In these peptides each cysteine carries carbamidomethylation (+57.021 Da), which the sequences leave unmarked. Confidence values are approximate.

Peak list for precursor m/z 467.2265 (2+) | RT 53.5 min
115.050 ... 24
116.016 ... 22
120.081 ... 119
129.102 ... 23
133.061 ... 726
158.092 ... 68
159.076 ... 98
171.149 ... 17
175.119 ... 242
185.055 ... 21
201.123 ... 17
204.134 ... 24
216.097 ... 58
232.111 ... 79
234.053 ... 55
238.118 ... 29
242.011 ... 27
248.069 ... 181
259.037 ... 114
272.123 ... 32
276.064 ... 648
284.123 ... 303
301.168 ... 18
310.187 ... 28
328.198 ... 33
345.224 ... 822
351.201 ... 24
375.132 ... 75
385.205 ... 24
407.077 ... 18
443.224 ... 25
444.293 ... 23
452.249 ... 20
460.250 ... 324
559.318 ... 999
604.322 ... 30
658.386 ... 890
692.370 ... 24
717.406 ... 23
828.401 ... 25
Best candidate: DCVVDGLR (prob. 99%)
Modifications: only the fixed ones
Error: -0.1 ppm
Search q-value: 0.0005
Precursor neutral mass: 932.438 Da
Stretches of unproven order: D1-C2, G6-L7
Annotation: y1-17 158.092 | y1 175.119 | a2 248.069 | internal VDG 272.123 | b2 276.064 | y3-17 328.198 | y3 345.224 | b3 375.132 | internal VDGL 385.205 | y4-17 443.224 | y4 460.250 | y5 559.318 | y6 658.386

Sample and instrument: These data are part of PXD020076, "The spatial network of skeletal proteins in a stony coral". The specimen is from Stylophora pistillata. The sample: material: skeleton (cleaned skeletal powder); treatment: BS3 cross-linking; extract: EDTA-soluble skeletal organic matrix. The peptides come from proteins digested with trypsin. Source instrument: Q Exactive HF.